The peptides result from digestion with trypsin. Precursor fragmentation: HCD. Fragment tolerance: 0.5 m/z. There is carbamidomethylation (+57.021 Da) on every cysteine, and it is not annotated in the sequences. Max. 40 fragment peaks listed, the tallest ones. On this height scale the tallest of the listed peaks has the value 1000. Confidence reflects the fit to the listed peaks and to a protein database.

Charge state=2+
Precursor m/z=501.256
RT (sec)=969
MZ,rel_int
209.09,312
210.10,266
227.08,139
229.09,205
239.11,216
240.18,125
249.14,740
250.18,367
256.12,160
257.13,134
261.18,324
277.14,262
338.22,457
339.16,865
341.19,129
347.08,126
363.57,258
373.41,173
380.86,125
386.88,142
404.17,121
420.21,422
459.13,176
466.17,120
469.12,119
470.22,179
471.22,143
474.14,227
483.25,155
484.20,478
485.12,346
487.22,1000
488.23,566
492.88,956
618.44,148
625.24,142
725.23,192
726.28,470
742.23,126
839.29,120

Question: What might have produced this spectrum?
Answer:
#1 YLTHPENK [0.90]

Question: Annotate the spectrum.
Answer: 249.14 (a2), 261.18 (y2), 277.14 (b2), 420.21 (y7(2+)), 470.22 (y4-NH3), 487.22 (y4), 725.23 (y6)

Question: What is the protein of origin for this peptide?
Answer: Plipastatin synthase subunit C (ppsC, P39847), residues 2422 to 2429.

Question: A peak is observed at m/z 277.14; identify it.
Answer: m/z 277.14 is assigned as b2, that is, the first 2 residues (YL), charge 1+.